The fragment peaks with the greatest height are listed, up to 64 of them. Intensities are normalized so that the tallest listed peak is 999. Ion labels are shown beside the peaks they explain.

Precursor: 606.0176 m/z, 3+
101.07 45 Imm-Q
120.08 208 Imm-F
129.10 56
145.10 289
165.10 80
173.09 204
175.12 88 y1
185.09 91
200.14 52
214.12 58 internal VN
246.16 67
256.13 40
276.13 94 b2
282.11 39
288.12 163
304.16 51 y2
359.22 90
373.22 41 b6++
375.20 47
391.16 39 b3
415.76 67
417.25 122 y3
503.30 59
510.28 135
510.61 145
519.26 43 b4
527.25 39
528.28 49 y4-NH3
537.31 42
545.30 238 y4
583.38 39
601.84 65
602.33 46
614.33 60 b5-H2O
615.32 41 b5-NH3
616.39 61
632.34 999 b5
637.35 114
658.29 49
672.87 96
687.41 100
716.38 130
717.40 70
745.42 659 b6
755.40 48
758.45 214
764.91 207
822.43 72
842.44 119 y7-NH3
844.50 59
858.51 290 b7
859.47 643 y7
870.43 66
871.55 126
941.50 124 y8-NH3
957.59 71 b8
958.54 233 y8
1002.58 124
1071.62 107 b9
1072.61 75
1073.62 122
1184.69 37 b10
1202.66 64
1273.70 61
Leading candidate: FQDKILIVNLSQLER (very strong)
Molecular formula: C82H138N22O24
Monoisotopic mass: 1815.0254 Da
Precursor error: +3.0 ppm
Bond coverage: 13 of 14
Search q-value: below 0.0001
From protein: Large ribosomal subunit protein uL15 (rplO, B2UQM8)
Protein positions: 72-86
Species: Akkermansia muciniphila
Precursor neutral mass: 1815.031 Da
Order not shown by the fragments: F1-Q2
Likely also present: TADPSAAEAMIAAIKEAR [z=3] - b2 173.09, y2 246.16, b3 288.12, y3 375.20, y4 503.30, y6 687.41, y7 758.45, y9 1002.58, y10 1073.62, y11 1202.66, y12 1273.70

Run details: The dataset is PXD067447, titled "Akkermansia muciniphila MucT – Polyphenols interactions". Source organism: Akkermansia muciniphila ATCC BAA-835. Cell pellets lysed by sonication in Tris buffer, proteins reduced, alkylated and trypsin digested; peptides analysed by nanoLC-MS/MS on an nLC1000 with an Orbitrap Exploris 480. Sample details: strain: MucT (ATCC BAA-835); material: cells; medium: basal medium; treatment: vehicle control; time: 12 h. The proteins were cleaved with trypsin. Recorded with HCD fragmentation (instrument: Orbitrap Exploris 480).